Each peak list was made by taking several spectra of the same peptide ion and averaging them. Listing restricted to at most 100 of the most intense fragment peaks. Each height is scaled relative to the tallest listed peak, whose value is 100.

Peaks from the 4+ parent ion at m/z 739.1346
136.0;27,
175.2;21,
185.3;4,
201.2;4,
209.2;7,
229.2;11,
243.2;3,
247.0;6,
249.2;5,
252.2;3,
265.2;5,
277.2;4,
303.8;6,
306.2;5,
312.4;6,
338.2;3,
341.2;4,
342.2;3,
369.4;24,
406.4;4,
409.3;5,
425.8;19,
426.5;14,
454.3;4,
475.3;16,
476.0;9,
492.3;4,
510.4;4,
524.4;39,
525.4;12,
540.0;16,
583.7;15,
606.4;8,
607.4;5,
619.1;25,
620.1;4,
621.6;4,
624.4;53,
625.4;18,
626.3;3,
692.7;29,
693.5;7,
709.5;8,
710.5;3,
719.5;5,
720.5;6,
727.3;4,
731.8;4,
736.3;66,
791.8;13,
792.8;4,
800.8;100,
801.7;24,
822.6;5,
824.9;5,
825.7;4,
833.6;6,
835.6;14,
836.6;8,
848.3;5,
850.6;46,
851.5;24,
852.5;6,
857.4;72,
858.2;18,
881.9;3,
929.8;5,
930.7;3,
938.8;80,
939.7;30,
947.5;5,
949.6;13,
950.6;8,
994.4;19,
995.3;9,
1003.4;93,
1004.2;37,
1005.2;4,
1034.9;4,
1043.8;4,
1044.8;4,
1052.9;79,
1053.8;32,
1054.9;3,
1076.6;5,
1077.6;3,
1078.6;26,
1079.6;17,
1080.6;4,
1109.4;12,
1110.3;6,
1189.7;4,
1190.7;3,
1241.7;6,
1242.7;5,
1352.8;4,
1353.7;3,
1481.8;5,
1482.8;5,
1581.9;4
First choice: HAEATNLLVEYLESFASSRPVDVLHR
Confidence in the match: 99%
PTMs: none
Formula: C131H205N37O41
Bond coverage: 18 of 25
Ions assigned: 800.8 = y14^2 | 1003.4 = y17^2 | 938.8 = y16^2 or b17^2 | 1052.9 = y18^2 | 857.4 = y15^2 | 736.3 = y13^2 | 624.4 = b6 | 850.6 = b8 | 524.4 = y4 | 692.7 = y12^2 | 136.0 = immonium Y | 1078.6 = y9 or b10 | 619.1 = y11^2 | 369.4 = b7^2 | 851.5 = b8 isotope | 175.2 = y1 | 425.8 = b8^2 | 625.4 = b6 isotope | 540.0 = b10^2 or y9^2 | 475.3 = b9^2 | 583.7 = y10^2 | 835.6 = y7 | 949.6 = b9 | 525.4 = y4 isotope | 1109.4 = y19^2 | 709.5 = a7 | 606.4 = b6-H2O | 950.6 = b9 isotope | 836.6 = y7 isotope | 209.2 = b2 | 312.4 = y2 | 833.6 = b8-NH3 | 1241.7 = b11 | 719.5 = b7-H2O | 409.3 = b4 | 1242.7 = b11 isotope | 822.6 = a8 | 492.3 = b5-H2O | 1581.9 = y14-H2O | 510.4 = b5 | 338.2 = b3

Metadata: Sample source (organism): Zea mays. Spectra were acquired by HCD fragmentation. Low-resolution MS/MS; allow 0.5 m/z on fragment masses.